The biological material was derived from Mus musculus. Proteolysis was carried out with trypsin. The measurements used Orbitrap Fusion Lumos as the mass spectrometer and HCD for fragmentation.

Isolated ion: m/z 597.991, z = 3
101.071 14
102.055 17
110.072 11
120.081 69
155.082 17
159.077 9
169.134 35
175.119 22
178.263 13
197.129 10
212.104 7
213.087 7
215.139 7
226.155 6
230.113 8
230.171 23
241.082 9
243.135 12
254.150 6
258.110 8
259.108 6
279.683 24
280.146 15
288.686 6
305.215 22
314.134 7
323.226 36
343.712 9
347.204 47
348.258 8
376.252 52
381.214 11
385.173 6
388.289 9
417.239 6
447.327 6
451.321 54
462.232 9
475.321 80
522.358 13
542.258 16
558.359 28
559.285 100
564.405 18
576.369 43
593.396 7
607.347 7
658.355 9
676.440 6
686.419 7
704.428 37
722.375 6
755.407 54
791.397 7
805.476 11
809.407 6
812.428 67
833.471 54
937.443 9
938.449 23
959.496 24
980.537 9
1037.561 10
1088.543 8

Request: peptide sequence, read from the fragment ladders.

The uncharged mass of the precursor at m/z 597.991 (3+) is 1790.951 Da.

From the C-terminus, the y series, with water plus one proton (19.018) as its origin:
y1 175.119: +156.101 = R
y3 347.204: +172.085 = perhaps A + T (order unknown)
y4 462.232: +115.028 = D
y5 559.285: +97.053 = P
y6 658.355: +99.070 = V
y7 755.407: +97.052 = P
y8 812.428: +57.021 = G
y9 959.496: +147.068 = F
y10 1088.543: +129.047 = E
Delta (MH+ - last y): 703.42 = unidentified residues

b series, reading in from the N-terminus, initial value a proton (1.007):
b1 376.252: +375.245 = A with the terminal +304.21
b2 475.321: +99.069 = V
b3 576.369: +101.048 = T
b4 704.428: +128.059 = Q
b5 833.471: +129.043 = E
b6 980.537: +147.066 = F
b7 1037.561: +57.024 = G

Sequence with mass gaps: (tmtpro)-AVTQEFGPVPD[172.085 Da]R.

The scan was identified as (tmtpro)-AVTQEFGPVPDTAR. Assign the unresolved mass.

172.085 Da is TA, whose residues add up to 172.085.
The whole peptide comes to 1790.949 Da, against 1790.951 measured.

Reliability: 0.99
Marked peaks: 175.12 -> y1 +R; 347.20 -> y3 +TA; 462.23 -> y4 +D; 559.29 -> y5 +P; 280.15 -> y5++; 658.36 -> y6 +V; 755.41 -> y7 +P; 812.43 -> y8 +G; 959.50 -> y9 +F; 1088.54 -> y10 +E; 376.25 -> b1 +(tmtpro)-A; 475.32 -> b2 +V; 576.37 -> b3 +T; 704.43 -> b4 +Q; 833.47 -> b5 +E; 980.54 -> b6 +F; 1037.56 -> b7 +G; 542.26 -> y5-NH3; 558.36 -> b3-H2O; 686.42 -> b4-H2O; 348.26 -> a1; 447.33 -> a2; 805.48 -> a5; 155.08 -> internal GP; 169.13 -> internal PV-CO; 197.13 -> internal PV; 212.10 -> internal TQ-H2O; 213.09 -> internal PD; 230.11 -> internal TQ; 254.15 -> internal GPV; 258.11 -> internal QE; 314.13 -> internal PDT; 385.17 -> internal PDTA; 101.07 -> immonium Q; 102.06 -> immonium E; 120.08 -> immonium F; 305.22 -> whole tag